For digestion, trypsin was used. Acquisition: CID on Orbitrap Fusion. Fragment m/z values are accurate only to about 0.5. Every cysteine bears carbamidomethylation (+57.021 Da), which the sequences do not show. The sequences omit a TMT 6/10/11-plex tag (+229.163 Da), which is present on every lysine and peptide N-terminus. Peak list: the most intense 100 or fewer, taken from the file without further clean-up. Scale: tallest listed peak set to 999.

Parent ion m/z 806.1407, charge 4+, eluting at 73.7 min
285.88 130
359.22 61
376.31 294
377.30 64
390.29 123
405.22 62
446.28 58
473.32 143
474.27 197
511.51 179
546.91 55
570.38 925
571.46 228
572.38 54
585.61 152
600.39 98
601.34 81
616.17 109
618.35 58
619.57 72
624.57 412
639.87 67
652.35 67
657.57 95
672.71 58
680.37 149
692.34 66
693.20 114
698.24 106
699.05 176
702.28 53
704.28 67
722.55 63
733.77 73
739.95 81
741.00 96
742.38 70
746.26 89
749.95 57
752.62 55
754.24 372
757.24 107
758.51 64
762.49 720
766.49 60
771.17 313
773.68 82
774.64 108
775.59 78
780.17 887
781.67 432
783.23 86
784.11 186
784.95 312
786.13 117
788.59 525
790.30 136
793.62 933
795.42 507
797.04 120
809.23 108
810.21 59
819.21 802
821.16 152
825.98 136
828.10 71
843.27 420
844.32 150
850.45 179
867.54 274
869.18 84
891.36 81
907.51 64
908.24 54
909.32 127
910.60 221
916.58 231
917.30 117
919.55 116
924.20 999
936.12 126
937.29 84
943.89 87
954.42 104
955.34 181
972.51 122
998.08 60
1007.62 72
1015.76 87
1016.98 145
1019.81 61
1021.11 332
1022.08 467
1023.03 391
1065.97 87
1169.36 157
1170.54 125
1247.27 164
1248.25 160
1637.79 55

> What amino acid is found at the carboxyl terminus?
That is arginine (R).

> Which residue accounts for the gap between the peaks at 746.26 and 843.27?
Observed difference: 97.01. Matching residue: proline (P). Residue mass: 97.05.

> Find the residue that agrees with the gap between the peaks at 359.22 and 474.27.
Gap 115.05: aspartate (D), residue mass 115.03.

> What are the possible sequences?
EDSMEDRGEEDDSLAIKPPQQMSR (prob. 99%)

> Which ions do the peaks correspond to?
359.22 is b1 | 446.28 is a2 | 474.27 is b2 | 546.91 is b7 2+ | 639.87 is b9 2+ | 657.57 is y9 2+ | 692.34 is b4 | 704.28 is b10 2+ | 746.26 is y6 | 784.11 is y12-H2O 2+ | 819.21 is b12 2+ | 821.16 is b5 | 843.27 is y7 | 844.32 is y7 isotope | 850.45 is y13 2+ | 910.60 is b14-H2O 2+ | 919.55 is b14 2+ | 955.34 is y23 3+ or b15 2+ | 972.51 is y15 2+ | 1065.97 is y17 2+ | 1637.79 is b12